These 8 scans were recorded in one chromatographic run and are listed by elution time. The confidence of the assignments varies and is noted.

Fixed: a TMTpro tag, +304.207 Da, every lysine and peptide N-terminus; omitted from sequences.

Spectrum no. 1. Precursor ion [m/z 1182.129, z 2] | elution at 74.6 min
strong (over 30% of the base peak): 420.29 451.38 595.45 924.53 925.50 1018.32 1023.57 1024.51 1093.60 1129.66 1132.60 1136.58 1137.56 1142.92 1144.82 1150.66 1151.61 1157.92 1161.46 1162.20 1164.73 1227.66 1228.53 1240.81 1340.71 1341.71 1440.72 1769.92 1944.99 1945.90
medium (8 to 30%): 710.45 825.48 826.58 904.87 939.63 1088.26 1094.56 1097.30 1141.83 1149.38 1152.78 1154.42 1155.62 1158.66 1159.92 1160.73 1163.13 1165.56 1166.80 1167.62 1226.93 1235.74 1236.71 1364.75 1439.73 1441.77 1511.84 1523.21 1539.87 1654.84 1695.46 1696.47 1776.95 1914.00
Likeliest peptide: DPAFTYEVIVVDDGSK (secure)
Elemental formula: C95[13C]14H169N19[15N]4O34
Intensity explained: 20%
Precursor neutral mass: 2362.243 Da
Peak assignments:
420.29: b1
451.38: y1
595.45: y3
710.45: y4
825.48: y5
924.53: y6
1023.57: y7
1136.58: y8
1227.66: b8
1235.74: y9
1340.71: b9
1364.75: y10
1439.73: b10

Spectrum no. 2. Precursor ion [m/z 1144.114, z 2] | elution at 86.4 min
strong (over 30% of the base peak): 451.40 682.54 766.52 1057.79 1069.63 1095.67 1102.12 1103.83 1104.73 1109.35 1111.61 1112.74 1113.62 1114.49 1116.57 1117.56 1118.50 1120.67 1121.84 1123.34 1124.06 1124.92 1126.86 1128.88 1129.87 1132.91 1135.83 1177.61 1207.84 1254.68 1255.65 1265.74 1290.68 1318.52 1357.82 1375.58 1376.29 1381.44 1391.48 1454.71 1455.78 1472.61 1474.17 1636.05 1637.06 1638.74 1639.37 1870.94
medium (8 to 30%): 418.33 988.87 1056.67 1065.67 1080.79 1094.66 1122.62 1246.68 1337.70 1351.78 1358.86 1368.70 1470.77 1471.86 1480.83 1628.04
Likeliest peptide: LGGTSLSLSVMEVNSGIYR (probable)
Elemental formula: C93[13C]7H168N24[15N]2O32S
Intensity explained: 9%
Precursor neutral mass: 2286.213 Da
Peak assignments:
418.33: b1
451.40: y3
1120.67: b9
1121.84: b9 isotope
1254.68: y11
1454.71: y13

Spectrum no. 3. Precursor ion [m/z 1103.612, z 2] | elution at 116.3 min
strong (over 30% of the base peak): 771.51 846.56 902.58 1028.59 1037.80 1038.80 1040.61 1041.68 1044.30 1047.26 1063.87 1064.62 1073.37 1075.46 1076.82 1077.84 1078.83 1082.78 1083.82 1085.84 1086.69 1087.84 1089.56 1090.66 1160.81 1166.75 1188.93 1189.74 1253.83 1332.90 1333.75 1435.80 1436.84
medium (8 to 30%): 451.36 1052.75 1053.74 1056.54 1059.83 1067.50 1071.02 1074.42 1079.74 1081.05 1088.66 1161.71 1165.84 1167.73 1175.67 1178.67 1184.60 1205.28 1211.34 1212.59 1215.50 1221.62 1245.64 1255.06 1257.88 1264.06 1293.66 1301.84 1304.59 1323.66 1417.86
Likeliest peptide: FVGYPGDPVYWLGK (uncertain)
Precursor neutral mass: 2205.209 Da
Peak assignments:
451.36: y1
771.51: b4
1040.61: b7
1041.68: b7 isotope
1052.75: y6-NH3
1166.75: y7
1167.73: y7 isotope
1417.86: y10-H2O
1435.80: y10
1436.84: y10 isotope

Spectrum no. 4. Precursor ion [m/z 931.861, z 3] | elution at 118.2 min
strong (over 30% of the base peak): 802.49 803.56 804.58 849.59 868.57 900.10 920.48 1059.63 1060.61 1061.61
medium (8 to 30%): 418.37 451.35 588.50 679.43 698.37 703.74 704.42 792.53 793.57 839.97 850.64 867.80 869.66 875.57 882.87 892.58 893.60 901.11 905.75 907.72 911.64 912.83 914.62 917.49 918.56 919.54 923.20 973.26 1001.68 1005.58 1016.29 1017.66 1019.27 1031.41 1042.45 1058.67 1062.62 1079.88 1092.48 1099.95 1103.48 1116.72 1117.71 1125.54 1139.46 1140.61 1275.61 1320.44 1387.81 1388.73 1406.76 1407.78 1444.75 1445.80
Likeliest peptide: VFGALGPIGPSSPGLTLGGLAVSEHR (probable)
Elemental formula: C120[13C]7H206N32[15N]2O36
Intensity explained: 29%
Precursor neutral mass: 2792.561 Da
Peak assignments:
679.43: b4
698.37: y6
792.53: b5
793.57: b5 isotope
849.59: b6
850.64: b6 isotope
868.57: y8
869.66: y8 isotope
973.26: y20++
1001.68: y21++
1059.63: b8
1116.72: b9
1117.71: b9 isotope
1387.81: b12
1388.73: b12 isotope
1406.76: y14
1407.78: y14 isotope

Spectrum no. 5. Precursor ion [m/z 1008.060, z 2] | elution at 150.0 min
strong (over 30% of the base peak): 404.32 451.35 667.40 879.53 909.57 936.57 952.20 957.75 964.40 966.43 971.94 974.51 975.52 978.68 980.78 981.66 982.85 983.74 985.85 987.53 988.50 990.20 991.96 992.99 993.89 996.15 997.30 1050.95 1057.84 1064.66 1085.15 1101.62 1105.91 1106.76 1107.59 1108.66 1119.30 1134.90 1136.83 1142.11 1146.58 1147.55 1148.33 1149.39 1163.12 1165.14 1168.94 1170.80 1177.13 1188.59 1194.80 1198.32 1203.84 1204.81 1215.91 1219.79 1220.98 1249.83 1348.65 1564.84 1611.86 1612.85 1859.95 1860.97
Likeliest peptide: VSQFLQVLETDLYR (secure)
Elemental formula: C86[13C]7H148N20[15N]2O27
Intensity explained: 22%
Precursor neutral mass: 2014.105 Da
Peak assignments:
404.32: b1
451.35: y3
667.40: y5
879.53: b5
909.57: y7
1106.76: b7
1136.83: y9
1219.79: b8
1220.98: b8 isotope
1249.83: y10
1564.84: b11
1611.86: y13
1612.85: y13 isotope

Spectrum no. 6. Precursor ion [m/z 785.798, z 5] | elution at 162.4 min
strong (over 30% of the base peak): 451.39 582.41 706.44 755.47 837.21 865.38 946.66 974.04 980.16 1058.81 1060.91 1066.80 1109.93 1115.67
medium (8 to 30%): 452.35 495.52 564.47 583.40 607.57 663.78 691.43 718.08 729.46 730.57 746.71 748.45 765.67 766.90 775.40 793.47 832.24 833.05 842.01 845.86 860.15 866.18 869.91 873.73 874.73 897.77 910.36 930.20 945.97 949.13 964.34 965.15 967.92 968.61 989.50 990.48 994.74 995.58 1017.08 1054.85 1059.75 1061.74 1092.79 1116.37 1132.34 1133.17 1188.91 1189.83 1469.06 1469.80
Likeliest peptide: ASFEEASNQLINHIEQFLDTNETPYFMK (probable)
Elemental formula: C164[13C]14H268N38[15N]4O55S
Intensity explained: 29%
Precursor neutral mass: 3923.954 Da
Peak assignments:
451.39: y1
452.35: y1 isotope
495.52: y5++
582.41: y2
583.40: y2 isotope
718.08: y9++
729.46: y3
775.40: y10++
873.73: b13++
930.20: b14++
989.50: y5
994.74: b15++
1058.81: b16++
1132.34: b17++
1188.91: b18++
1469.06: b23++

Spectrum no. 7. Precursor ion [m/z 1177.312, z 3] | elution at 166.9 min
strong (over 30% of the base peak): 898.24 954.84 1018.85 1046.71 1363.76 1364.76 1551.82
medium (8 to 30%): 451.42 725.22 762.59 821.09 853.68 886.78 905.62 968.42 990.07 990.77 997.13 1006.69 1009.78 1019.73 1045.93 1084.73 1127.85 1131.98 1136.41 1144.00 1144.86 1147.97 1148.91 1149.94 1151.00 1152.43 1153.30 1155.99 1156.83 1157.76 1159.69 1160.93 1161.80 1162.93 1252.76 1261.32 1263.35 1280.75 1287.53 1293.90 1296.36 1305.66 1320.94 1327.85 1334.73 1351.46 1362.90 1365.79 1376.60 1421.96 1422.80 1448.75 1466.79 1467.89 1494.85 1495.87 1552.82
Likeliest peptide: TM[Oxidation]PLTSTSLTIGSLALAGMPFLTGFYSK (probable)
Elemental formula: C149[13C]14H263N31[15N]4O46S2
Intensity explained: 45%
Precursor neutral mass: 3528.914 Da
Peak assignments:
451.42: y1
853.68: b14-H2O++
898.24: b15++
905.62: y5
954.84: b16++
990.07: b17++
1006.69: y6
1009.78: b18-H2O++
1018.85: b18++
1252.76: b9
1363.76: y9
1364.76: y9 isotope
1448.75: b11-H2O
1466.79: b11
1467.89: b11 isotope
1494.85: y10
1495.87: a12
1551.82: y11
1552.82: y11 isotope

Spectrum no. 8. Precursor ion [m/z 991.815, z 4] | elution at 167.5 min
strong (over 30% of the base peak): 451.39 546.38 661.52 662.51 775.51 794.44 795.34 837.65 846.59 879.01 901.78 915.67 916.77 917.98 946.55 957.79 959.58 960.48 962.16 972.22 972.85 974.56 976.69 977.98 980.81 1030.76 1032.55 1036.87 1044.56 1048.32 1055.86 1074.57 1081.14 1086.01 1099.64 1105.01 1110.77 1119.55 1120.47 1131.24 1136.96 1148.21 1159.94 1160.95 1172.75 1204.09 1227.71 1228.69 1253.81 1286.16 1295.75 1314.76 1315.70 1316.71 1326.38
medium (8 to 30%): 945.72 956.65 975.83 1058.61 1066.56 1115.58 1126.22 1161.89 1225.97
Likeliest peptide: LQPPSGTELSPFSPIQPPAAITQVMLLANPLK (probable)
Elemental formula: C170[13C]14H301N39[15N]4O50S
Intensity explained: 25%
Precursor neutral mass: 3963.231 Da
Peak assignments:
451.39: y1
546.38: b2
661.52: y3
662.51: y3 isotope
775.51: y4
846.59: y5
959.58: y6
1160.95: b20++
1227.71: b9
1228.69: b9 isotope
1314.76: b10
1315.70: b10 isotope

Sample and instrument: The material is from Homo sapiens. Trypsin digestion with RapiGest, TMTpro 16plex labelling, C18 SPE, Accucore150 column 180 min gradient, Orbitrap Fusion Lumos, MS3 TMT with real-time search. Proteolysis: trypsin. Measured on Orbitrap Fusion Lumos (CID). Expect fragment mass errors of up to 0.5 m/z.